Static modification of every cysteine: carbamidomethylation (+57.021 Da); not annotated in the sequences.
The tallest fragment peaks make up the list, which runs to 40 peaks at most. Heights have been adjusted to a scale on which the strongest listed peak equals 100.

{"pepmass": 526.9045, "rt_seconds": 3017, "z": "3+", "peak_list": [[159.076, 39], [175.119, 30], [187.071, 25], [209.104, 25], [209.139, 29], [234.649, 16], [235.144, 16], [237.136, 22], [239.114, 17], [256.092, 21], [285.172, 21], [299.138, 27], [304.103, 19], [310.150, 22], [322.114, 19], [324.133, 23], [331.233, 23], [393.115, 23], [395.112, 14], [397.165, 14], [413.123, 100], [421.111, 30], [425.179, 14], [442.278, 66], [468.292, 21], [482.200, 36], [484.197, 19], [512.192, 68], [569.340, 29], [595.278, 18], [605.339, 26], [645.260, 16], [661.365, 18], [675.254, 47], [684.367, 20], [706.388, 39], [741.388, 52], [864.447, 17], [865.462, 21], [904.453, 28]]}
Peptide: DCHVYYGDTHAIK
Assignment confidence: 99%
Alternative assignments: none
Molecular formula: C69H99N19O22S; Precursor mass error: -1.0 ppm; Bond coverage: 8 of 12; Residues whose order the peaks leave open: D1-H3, A11-K13
Identified fragments:
* 413.123 = b3
* 512.192 = b4
* 741.388 = y7
* 675.254 = b5
* 569.340 = y5
* 904.453 = y8
* 331.233 = y3
* 310.150 = int. THA
* 285.172 = y5 2+
* 468.292 = y4
* 684.367 = y6
* 484.197 = a4
* 234.649 = y4 2+
* 395.112 = b3-H2O
* 397.165 = int. CHV
* 425.179 = int. DTHA

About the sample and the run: The study's record names Alteromonas macleodii and Ruegeria pomeroyi DSS-3. The sample: strain: DSS-3; material: cells; medium: acetate. Digest: trypsin. Data were collected on Orbitrap Fusion.